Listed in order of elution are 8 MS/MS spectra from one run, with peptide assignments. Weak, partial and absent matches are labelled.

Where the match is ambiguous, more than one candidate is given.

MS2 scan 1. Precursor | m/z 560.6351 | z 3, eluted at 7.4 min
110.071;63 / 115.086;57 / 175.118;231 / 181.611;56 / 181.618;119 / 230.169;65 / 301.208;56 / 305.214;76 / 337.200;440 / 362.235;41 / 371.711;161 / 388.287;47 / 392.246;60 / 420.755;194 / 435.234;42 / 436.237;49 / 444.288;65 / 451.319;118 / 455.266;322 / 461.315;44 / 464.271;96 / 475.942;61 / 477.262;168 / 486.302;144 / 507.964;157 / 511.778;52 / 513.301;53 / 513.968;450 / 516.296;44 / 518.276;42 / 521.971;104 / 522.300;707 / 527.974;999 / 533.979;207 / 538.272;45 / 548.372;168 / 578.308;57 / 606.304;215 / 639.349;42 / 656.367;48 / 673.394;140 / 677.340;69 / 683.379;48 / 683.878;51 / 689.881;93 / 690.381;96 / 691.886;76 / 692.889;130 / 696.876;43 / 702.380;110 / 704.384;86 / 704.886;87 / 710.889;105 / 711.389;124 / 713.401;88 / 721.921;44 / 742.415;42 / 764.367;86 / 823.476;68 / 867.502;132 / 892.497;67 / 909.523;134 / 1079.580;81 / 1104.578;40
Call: [+304.2071]-RPDS[+79.9663]PTRPTLR (prob. 99%)
Modifications: a TMTpro tag on the N-terminus and phosphorylation on S4
Monoisotopic mass: 1678.8841 Da
Error: -0.3 ppm
Protein: [F-actin]-monooxygenase MICAL3 (MICAL3, Q7RTP6)
Organism: Homo sapiens
Stretches of unproven order: P2-D3, P5-R7, P8-L10
Peak identities:
110.071;63 ? / 115.086;57 ? / 175.118;231 y1 / 181.611;56 ? / 181.618;119 ? / 230.169;65 ? / 301.208;56 ? / 305.214;76 cleaved tag / 337.200;440 b3++ / 362.235;41 ? / 371.711;161 b4-H3PO4++ / 388.287;47 ? / 392.246;60 ? / 420.755;194 y7++ / 435.234;42 ? / 436.237;49 ? / 444.288;65 ? / 451.319;118 ? / 455.266;322 y8-H3PO4++ / 461.315;44 b1 / 464.271;96 ? / 475.942;61 ? / 477.262;168 ? / 486.302;144 y4 / 507.964;157 ? / 511.778;52 ? / 513.301;53 ? / 513.968;450 ? / 516.296;44 ? / 518.276;42 ? / 521.971;104 ? / 522.300;707 ? / 527.974;999 precursor-H3PO4+++ / 533.979;207 ? / 538.272;45 ? / 548.372;168 ? / 578.308;57 ? / 606.304;215 ? / 639.349;42 ? / 656.367;48 b3-NH3 / 673.394;140 b3 / 677.340;69 ? / 683.379;48 ? / 683.878;51 ? / 689.881;93 ? / 690.381;96 ? / 691.886;76 ? / 692.889;130 ? / 696.876;43 ? / 702.380;110 ? / 704.384;86 ? / 704.886;87 ? / 710.889;105 ? / 711.389;124 ? / 713.401;88 ? / 721.921;44 ? / 742.415;42 b4-H3PO4 / 764.367;86 ? / 823.476;68 y7-NH3 / 867.502;132 ? / 892.497;67 ? / 909.523;134 y8-H3PO4 / 1079.580;81 ? / 1104.578;40 ?

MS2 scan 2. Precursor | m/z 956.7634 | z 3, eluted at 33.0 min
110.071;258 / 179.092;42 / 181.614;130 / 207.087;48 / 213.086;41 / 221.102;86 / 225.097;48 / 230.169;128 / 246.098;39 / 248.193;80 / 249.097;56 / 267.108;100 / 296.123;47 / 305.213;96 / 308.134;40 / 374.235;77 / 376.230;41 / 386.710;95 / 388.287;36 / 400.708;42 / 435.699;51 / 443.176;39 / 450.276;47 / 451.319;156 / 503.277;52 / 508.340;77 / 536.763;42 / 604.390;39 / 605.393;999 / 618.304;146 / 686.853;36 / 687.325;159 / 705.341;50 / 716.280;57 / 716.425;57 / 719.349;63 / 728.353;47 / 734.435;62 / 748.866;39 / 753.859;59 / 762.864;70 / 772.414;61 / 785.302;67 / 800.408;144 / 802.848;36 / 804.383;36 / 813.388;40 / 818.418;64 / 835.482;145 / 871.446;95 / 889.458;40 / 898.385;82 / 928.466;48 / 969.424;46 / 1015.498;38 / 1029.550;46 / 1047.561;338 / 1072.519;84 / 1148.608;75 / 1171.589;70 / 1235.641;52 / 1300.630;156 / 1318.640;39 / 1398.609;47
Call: [+304.2071]-S[+79.9663]EDSIAGS[+79.9663]GVEHSTPDTEPGK[+304.2071] (prob. 90%)
Modifications: a TMTpro tag on the N-terminus, phosphorylation on S1, phosphorylation on S8 and a TMTpro tag on K21
Monoisotopic mass: 2867.2760 Da
Error: -2.7 ppm
Protein: A-kinase anchor protein 12 (AKAP12, Q02952)
Organism: Homo sapiens
Stretches of unproven order: S1-D3, S4-E11, P15-D16
Peak identities:
110.071;258 Imm-H / 179.092;42 ? / 181.614;130 ? / 207.087;48 internal-HS-H2O / 213.086;41 internal-PD / 221.102;86 ? / 225.097;48 internal-HS / 230.169;128 ? / 246.098;39 ? / 248.193;80 ? / 249.097;56 internal-EH-H2O / 267.108;100 internal-EH / 296.123;47 ? / 305.213;96 cleaved tag / 308.134;40 ? / 374.235;77 ? / 376.230;41 ? / 386.710;95 ? / 388.287;36 ? / 400.708;42 ? / 435.699;51 ? / 443.176;39 internal-PDTE / 450.276;47 ? / 451.319;156 y1 / 503.277;52 b2-H3PO4 / 508.340;77 y2 / 536.763;42 ? / 604.390;39 ? / 605.393;999 y3 / 618.304;146 b3-H3PO4 / 686.853;36 y10++ / 687.325;159 ? / 705.341;50 b4-H3PO4 / 716.280;57 b3 / 716.425;57 y4-H2O / 719.349;63 ? / 728.353;47 ? / 734.435;62 y4 / 748.866;39 ? / 753.859;59 ? / 762.864;70 ? / 772.414;61 ? / 785.302;67 b4-H2O / 800.408;144 ? / 802.848;36 ? / 804.383;36 ? / 813.388;40 ? / 818.418;64 b5-H3PO4 / 835.482;145 y5 / 871.446;95 ? / 889.458;40 b6-H3PO4 / 898.385;82 b5-H2O / 928.466;48 ? / 969.424;46 b6-H2O / 1015.498;38 ? / 1029.550;46 y7-H2O / 1047.561;338 y7 / 1072.519;84 ? / 1148.608;75 y8 / 1171.589;70 ? / 1235.641;52 y9 / 1300.630;156 ? / 1318.640;39 ? / 1398.609;47 b11-H3PO4

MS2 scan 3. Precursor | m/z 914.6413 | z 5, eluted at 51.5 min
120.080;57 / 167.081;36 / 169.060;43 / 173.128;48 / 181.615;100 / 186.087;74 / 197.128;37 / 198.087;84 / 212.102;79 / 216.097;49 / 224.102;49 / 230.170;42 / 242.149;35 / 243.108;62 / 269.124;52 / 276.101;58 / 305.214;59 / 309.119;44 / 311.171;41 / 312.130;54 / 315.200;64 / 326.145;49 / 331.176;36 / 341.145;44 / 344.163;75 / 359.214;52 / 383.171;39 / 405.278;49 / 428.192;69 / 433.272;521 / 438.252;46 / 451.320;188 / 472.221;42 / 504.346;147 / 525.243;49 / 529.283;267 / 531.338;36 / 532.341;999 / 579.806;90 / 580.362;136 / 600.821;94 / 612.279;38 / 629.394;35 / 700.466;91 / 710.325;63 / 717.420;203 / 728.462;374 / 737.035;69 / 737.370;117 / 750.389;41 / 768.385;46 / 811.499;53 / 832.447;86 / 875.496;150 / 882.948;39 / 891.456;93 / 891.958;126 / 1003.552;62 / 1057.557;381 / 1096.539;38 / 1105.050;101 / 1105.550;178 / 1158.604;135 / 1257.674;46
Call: [+304.2071]-QVPVM[+15.9949]QGTGMQGASIQGGSQPGGFS[+79.9663]PGQNQVTPQDHEK[+304.2071] (prob. 65%); or [+304.2071]-QVPVM[+15.9949]QGT[+79.9663]GMQGASIQGGSQPGGFSPGQNQVTPQDHEK[+304.2071] (prob. 20%)
Too few site-determining ions to place the modification firmly.
Protein: Cleavage stimulation factor subunit 2 (CSTF2, P33240)
Organism: Homo sapiens
Peak identities, taking the likeliest candidate:
120.080;57 Imm-F / 167.081;36 ? / 169.060;43 ? / 173.128;48 ? / 181.615;100 ? / 186.087;74 internal-QG / 197.128;37 internal-VP / 198.087;84 internal-SQ-H2O / 212.102;79 internal-PGG / 216.097;49 internal-SQ / 224.102;49 ? / 230.170;42 ? / 242.149;35 internal-IQ / 243.108;62 internal-QN / 269.124;52 ? / 276.101;58 internal-M[+15.9949]Q / 305.214;59 cleaved tag / 309.119;44 ? / 311.171;41 ? / 312.130;54 ? / 315.200;64 ? / 326.145;49 ? / 331.176;36 ? / 341.145;44 internal-PQD / 344.163;75 internal-PVM[+15.9949] / 359.214;52 y3++ / 383.171;39 ? / 405.278;49 a1 / 428.192;69 ? / 433.272;521 b1 / 438.252;46 ? / 451.320;188 y1 / 472.221;42 internal-PVM[+15.9949]Q / 504.346;147 a2 / 525.243;49 internal-PGQNQ / 529.283;267 y6++ / 531.338;36 ? / 532.341;999 b2 / 579.806;90 y7++ / 580.362;136 y2 / 600.821;94 ? / 612.279;38 ? / 629.394;35 b3 / 700.466;91 a4 / 710.325;63 ? / 717.420;203 y3 / 728.462;374 b4 / 737.035;69 ? / 737.370;117 ? / 750.389;41 y10++ / 768.385;46 ? / 811.499;53 b5-CH4SO / 832.447;86 y4 / 875.496;150 b5 / 882.948;39 y13-NH3++ / 891.456;93 y13++ / 891.958;126 y13++ isotope / 1003.552;62 b6 / 1057.557;381 y6 / 1096.539;38 ? / 1105.050;101 y18-H3PO4++ / 1105.550;178 y18-H3PO4++ isotope / 1158.604;135 y7 / 1257.674;46 y8

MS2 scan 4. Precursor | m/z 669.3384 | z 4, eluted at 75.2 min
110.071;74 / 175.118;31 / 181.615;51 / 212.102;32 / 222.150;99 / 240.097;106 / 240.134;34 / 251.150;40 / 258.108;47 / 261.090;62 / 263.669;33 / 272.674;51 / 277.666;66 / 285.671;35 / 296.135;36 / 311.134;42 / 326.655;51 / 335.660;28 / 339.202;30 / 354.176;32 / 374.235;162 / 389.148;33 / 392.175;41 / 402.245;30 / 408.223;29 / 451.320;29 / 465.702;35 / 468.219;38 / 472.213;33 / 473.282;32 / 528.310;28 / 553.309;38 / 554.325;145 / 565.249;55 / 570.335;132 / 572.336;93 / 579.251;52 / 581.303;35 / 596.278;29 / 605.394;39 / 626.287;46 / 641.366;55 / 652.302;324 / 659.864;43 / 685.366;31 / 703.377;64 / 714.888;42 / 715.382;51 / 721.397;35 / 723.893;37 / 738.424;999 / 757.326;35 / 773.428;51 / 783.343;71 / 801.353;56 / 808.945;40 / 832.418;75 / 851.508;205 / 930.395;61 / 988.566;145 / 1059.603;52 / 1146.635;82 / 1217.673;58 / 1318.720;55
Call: [+304.2071]-S[+79.9663]PTMEQAVQTASAHLPAPAAVGR (prob. 99%)
Modifications: a TMTpro tag on the N-terminus and phosphorylation on S1
Monoisotopic mass: 2673.3270 Da
Error: -1.0 ppm
Protein: Protein LSM14 homolog A (LSM14A, Q8ND56)
Organism: Homo sapiens
Stretches of unproven order: P2-M4, A20-G22
Peak identities:
110.071;74 Imm-H / 175.118;31 y1 / 181.615;51 ? / 212.102;32 ? / 222.150;99 ? / 240.097;106 internal-EQ-H2O / 240.134;34 internal-APA / 251.150;40 internal-HL / 258.108;47 internal-EQ / 261.090;62 internal-ME / 263.669;33 ? / 272.674;51 ? / 277.666;66 ? / 285.671;35 y6++ / 296.135;36 internal-SAH / 311.134;42 ? / 326.655;51 ? / 335.660;28 ? / 339.202;30 internal-PAAV / 354.176;32 ? / 374.235;162 ? / 389.148;33 internal-MEQ / 392.175;41 ? / 402.245;30 y4 / 408.223;29 internal-PAPAA / 451.320;29 ? / 465.702;35 ? / 468.219;38 ? / 472.213;33 b1 / 473.282;32 y5 / 528.310;28 ? / 553.309;38 y6-NH3 / 554.325;145 ? / 565.249;55 ? / 570.335;132 y6 / 572.336;93 b3-H3PO4 / 579.251;52 ? / 581.303;35 ? / 596.278;29 ? / 605.394;39 ? / 626.287;46 ? / 641.366;55 y7 / 652.302;324 b3-H2O / 659.864;43 y14++ / 685.366;31 ? / 703.377;64 b4-H3PO4 / 714.888;42 y15-H2O++ / 715.382;51 y15-NH3++ / 721.397;35 y8-NH3 / 723.893;37 y15++ / 738.424;999 y8 / 757.326;35 ? / 773.428;51 y16++ / 783.343;71 b4-H2O / 801.353;56 b4 / 808.945;40 y17++ / 832.418;75 b5-H3PO4 / 851.508;205 y9 / 930.395;61 b5 / 988.566;145 y10 / 1059.603;52 y11 / 1146.635;82 y12 / 1217.673;58 y13 / 1318.720;55 y14

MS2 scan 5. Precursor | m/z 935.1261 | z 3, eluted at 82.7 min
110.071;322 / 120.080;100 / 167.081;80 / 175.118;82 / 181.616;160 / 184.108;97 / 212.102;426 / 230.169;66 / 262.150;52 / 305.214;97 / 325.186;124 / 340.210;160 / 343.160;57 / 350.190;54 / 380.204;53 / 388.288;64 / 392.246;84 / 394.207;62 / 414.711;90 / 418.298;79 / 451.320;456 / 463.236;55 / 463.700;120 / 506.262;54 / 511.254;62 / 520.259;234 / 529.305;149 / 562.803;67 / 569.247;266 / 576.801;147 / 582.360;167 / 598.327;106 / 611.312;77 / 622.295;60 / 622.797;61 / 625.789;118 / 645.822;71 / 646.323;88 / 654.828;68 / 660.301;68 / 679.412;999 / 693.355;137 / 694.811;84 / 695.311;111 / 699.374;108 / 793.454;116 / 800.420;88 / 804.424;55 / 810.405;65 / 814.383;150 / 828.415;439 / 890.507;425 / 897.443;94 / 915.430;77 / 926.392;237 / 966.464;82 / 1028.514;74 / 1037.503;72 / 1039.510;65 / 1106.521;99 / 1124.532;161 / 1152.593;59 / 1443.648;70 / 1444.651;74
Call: [+304.2071]-SHS[+79.9663]TEPNLSSFLNDPNPMK[+304.2071] (prob. 90%); or [+304.2071]-SHST[+79.9663]EPNLSSFLNDPNPMK[+304.2071] (prob. 10%)
Too few site-determining ions to place the modification firmly.
Modifications: a TMTpro tag on the N-terminus, phosphorylation on S3 and a TMTpro tag on K19
Monoisotopic mass: 2802.3545 Da
Error: +0.7 ppm
Protein: LIM and calponin homology domains-containing protein 1 (LIMCH1, Q9UPQ0)
Organism: Homo sapiens
Stretches of unproven order: S3-E5, P6-N7, S9-D14
Peak identities, taking the likeliest candidate:
110.071;322 Imm-H / 120.080;100 Imm-F / 167.081;80 ? / 175.118;82 ? / 181.616;160 ? / 184.108;97 internal-PN-CO / 212.102;426 internal-PN / 230.169;66 ? / 262.150;52 ? / 305.214;97 cleaved tag / 325.186;124 internal-PNL / 340.210;160 y3++ / 343.160;57 internal-LND / 350.190;54 b4-H3PO4++ / 380.204;53 ? / 388.288;64 ? / 392.246;84 b1 / 394.207;62 ? / 414.711;90 b5-H3PO4++ / 418.298;79 ? / 451.320;456 y1 / 463.236;55 b6-H3PO4++ / 463.700;120 b5++ / 506.262;54 ? / 511.254;62 ? / 520.259;234 b7-H3PO4++ / 529.305;149 b2 / 562.803;67 ? / 569.247;266 b7++ / 576.801;147 b8-H3PO4++ / 582.360;167 y2 / 598.327;106 b3-H3PO4 / 611.312;77 ? / 622.295;60 ? / 622.797;61 ? / 625.789;118 b8++ / 645.822;71 ? / 646.323;88 internal-PNLSSF / 654.828;68 ? / 660.301;68 b9-H2O++ / 679.412;999 y3 / 693.355;137 ? / 694.811;84 ? / 695.311;111 ? / 699.374;108 b4-H3PO4 / 793.454;116 y4 / 800.420;88 ? / 804.424;55 ? / 810.405;65 ? / 814.383;150 ? / 828.415;439 b5-H3PO4 / 890.507;425 y5 / 897.443;94 ? / 915.430;77 ? / 926.392;237 b5 / 966.464;82 ? / 1028.514;74 ? / 1037.503;72 ? / 1039.510;65 b7-H3PO4 / 1106.521;99 ? / 1124.532;161 ? / 1152.593;59 b8-H3PO4 / 1443.648;70 ? / 1444.651;74 ?

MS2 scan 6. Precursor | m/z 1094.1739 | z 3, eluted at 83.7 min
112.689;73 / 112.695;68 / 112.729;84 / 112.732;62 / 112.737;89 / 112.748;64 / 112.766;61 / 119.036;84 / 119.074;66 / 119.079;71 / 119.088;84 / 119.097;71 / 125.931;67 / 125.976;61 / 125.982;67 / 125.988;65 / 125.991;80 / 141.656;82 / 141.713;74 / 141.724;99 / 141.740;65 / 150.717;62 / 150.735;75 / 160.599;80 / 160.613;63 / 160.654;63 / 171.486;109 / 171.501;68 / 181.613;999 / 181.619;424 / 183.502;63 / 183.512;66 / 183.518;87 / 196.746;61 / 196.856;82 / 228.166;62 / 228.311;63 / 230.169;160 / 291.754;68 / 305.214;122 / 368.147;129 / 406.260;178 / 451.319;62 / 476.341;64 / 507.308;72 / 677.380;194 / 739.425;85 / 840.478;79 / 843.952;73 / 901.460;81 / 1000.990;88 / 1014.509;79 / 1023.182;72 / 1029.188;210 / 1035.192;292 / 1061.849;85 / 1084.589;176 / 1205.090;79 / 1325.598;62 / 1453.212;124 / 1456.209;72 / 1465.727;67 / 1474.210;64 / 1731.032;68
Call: [+304.2071]-TTTS[+79.9663]PFFSEDTFRQS[+79.9663]PFTSNSK[+304.2071] (prob. 50%); or [+304.2071]-TTTS[+79.9663]PFFS[+79.9663]EDTFRQSPFTSNSK[+304.2071] (prob. 20%); or [+304.2071]-TTT[+79.9663]SPFFSEDTFRQS[+79.9663]PFTSNSK[+304.2071] (prob. 10%); or [+304.2071]-TTTS[+79.9663]PFFSEDT[+79.9663]FRQSPFTSNSK[+304.2071] (prob. 5%)
Too few site-determining ions to place the modification firmly.
Peak identities, taking the likeliest candidate:
112.689;73 ? / 112.695;68 ? / 112.729;84 ? / 112.732;62 ? / 112.737;89 ? / 112.748;64 ? / 112.766;61 ? / 119.036;84 ? / 119.074;66 ? / 119.079;71 ? / 119.088;84 ? / 119.097;71 ? / 125.931;67 ? / 125.976;61 ? / 125.982;67 ? / 125.988;65 ? / 125.991;80 ? / 141.656;82 ? / 141.713;74 ? / 141.724;99 ? / 141.740;65 ? / 150.717;62 ? / 150.735;75 ? / 160.599;80 ? / 160.613;63 ? / 160.654;63 ? / 171.486;109 ? / 171.501;68 ? / 181.613;999 ? / 181.619;424 ? / 183.502;63 ? / 183.512;66 ? / 183.518;87 ? / 196.746;61 ? / 196.856;82 ? / 228.166;62 ? / 228.311;63 ? / 230.169;160 ? / 291.754;68 ? / 305.214;122 cleaved tag / 368.147;129 ? / 406.260;178 b1 / 451.319;62 y1 / 476.341;64 ? / 507.308;72 b2 / 677.380;194 b4-H3PO4 / 739.425;85 y4 / 840.478;79 y5 / 843.952;73 ? / 901.460;81 ? / 1000.990;88 ? / 1014.509;79 ? / 1023.182;72 ? / 1029.188;210 ? / 1035.192;292 ? / 1061.849;85 ? / 1084.589;176 y7 / 1205.090;79 ? / 1325.598;62 ? / 1453.212;124 ? / 1456.209;72 ? / 1465.727;67 ? / 1474.210;64 ? / 1731.032;68 ?

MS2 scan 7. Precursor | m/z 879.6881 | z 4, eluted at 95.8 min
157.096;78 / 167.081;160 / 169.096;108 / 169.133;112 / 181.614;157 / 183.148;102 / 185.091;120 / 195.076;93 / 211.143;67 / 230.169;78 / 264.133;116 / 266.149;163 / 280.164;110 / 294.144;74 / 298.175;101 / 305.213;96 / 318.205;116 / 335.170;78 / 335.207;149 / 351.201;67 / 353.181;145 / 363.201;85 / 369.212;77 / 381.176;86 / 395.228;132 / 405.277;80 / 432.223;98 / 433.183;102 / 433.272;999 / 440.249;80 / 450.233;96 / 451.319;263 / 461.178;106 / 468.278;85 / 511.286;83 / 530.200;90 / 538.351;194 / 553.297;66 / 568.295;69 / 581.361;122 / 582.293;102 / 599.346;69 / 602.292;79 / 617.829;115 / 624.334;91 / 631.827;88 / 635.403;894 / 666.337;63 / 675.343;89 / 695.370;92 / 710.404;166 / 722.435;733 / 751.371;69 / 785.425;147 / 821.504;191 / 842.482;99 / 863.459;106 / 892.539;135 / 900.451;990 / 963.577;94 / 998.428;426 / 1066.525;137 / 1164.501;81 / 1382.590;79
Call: [+304.2071]-QPS[+79.9663]WDPS[+79.9663]PVSSTVPAPSPLSAAAVSPSK[+304.2071] (prob. 75%)
Peak identities:
157.096;78 internal-PS-CO / 167.081;160 internal-PS-H2O / 169.096;108 internal-PA / 169.133;112 ? / 181.614;157 ? / 183.148;102 internal-PL-CO / 185.091;120 internal-PS / 195.076;93 ? / 211.143;67 internal-PL / 230.169;78 ? / 264.133;116 ? / 266.149;163 internal-PAP / 280.164;110 internal-TVP-H2O / 294.144;74 ? / 298.175;101 internal-TVP / 305.213;96 cleaved tag / 318.205;116 y3++ / 335.170;78 ? / 335.207;149 ? / 351.201;67 ? / 353.181;145 internal-PAPS / 363.201;85 ? / 369.212;77 internal-TVPA / 381.176;86 ? / 395.228;132 internal-PSPL / 405.277;80 a1 / 432.223;98 ? / 433.183;102 ? / 433.272;999 b1 / 440.249;80 internal-PLSAA / 450.233;96 internal-PAPSP / 451.319;263 y1 / 461.178;106 internal-PS[+79.9663]PV / 468.278;85 ? / 511.286;83 internal-PLSAAA / 530.200;90 ? / 538.351;194 y2 / 553.297;66 internal-PSPLSA / 568.295;69 ? / 581.361;122 ? / 582.293;102 ? / 599.346;69 b3-H3PO4 / 602.292;79 ? / 617.829;115 ? / 624.334;91 ? / 631.827;88 ? / 635.403;894 y3 / 666.337;63 ? / 675.343;89 ? / 695.370;92 ? / 710.404;166 ? / 722.435;733 y4 / 751.371;69 ? / 785.425;147 b4-H3PO4 / 821.504;191 y5 / 842.482;99 y15++ / 863.459;106 ? / 892.539;135 y6 / 900.451;990 b5-H3PO4 / 963.577;94 y7 / 998.428;426 b5 / 1066.525;137 ? / 1164.501;81 b7-H3PO4 / 1382.590;79 ?

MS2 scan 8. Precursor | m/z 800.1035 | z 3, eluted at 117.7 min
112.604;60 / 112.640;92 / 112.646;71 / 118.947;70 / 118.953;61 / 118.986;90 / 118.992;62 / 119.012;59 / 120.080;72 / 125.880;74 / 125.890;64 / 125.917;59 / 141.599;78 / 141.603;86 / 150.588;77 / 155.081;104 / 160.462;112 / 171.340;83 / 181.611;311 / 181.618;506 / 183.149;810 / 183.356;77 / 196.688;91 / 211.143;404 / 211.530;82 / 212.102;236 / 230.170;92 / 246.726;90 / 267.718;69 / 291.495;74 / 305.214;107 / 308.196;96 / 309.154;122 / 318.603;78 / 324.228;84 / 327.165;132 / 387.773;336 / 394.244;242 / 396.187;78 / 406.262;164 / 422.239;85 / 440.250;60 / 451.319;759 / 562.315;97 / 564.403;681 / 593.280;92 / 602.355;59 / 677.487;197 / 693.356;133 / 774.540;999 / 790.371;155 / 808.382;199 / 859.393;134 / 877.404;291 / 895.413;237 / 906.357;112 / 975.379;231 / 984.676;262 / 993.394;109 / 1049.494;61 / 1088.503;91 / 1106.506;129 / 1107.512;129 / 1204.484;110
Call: [+304.2071]-TSS[+79.9663]MDSPGGPLPLPLLK[+304.2071] (prob. 60%); or [+304.2071]-TS[+79.9663]SMDSPGGPLPLPLLK[+304.2071] (prob. 40%)
Too few site-determining ions to place the modification firmly.
Protein: Amyloid-beta A4 precursor protein-binding family B member 3 (APBB3, O95704)
Organism: Homo sapiens
Peak identities, taking the likeliest candidate:
112.604;60 ? / 112.640;92 ? / 112.646;71 ? / 118.947;70 ? / 118.953;61 ? / 118.986;90 ? / 118.992;62 ? / 119.012;59 ? / 120.080;72 ? / 125.880;74 ? / 125.890;64 ? / 125.917;59 ? / 141.599;78 ? / 141.603;86 ? / 150.588;77 ? / 155.081;104 internal-PG / 160.462;112 ? / 171.340;83 ? / 181.611;311 ? / 181.618;506 ? / 183.149;810 internal-PL-CO / 183.356;77 ? / 196.688;91 ? / 211.143;404 internal-PL / 211.530;82 ? / 212.102;236 internal-PGG / 230.170;92 ? / 246.726;90 ? / 267.718;69 ? / 291.495;74 ? / 305.214;107 cleaved tag / 308.196;96 internal-PLP / 309.154;122 internal-PGGP / 318.603;78 ? / 324.228;84 internal-LPL / 327.165;132 ? / 387.773;336 y4++ / 394.244;242 ? / 396.187;78 ? / 406.262;164 b1 / 422.239;85 internal-PGGPL / 440.250;60 ? / 451.319;759 y1 / 562.315;97 b3-H3PO4 / 564.403;681 y2 / 593.280;92 ? / 602.355;59 ? / 677.487;197 y3 / 693.356;133 b4-H3PO4 / 774.540;999 y4 / 790.371;155 ? / 808.382;199 b5-H3PO4 / 859.393;134 ? / 877.404;291 ? / 895.413;237 b6-H3PO4 / 906.357;112 b5 / 975.379;231 b6-H2O / 984.676;262 y6 / 993.394;109 b6 / 1049.494;61 b8-H3PO4 / 1088.503;91 ? / 1106.506;129 b9-H3PO4 / 1107.512;129 b9-H3PO4 isotope / 1204.484;110 b9

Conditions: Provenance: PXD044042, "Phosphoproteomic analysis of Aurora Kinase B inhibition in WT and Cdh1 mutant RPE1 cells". Species of origin: Homo sapiens. The study asks how inhibition of Aurora kinase B with barasertib changes protein phosphorylation in wild-type and Cdh1 mutant RPE1 cells. Conditions were multiplexed with TMT16 labelling, and phosphopeptides were enriched and analysed; both runs hold the pooled labelled mix. Sample conditions: strain: RPE1; material: cells; tmt mix: wild type and Cdh1 mutant, barasertib and untreated. The digest was prepared with trypsin. The measurements used Orbitrap Eclipse as the mass spectrometer and HCD for fragmentation.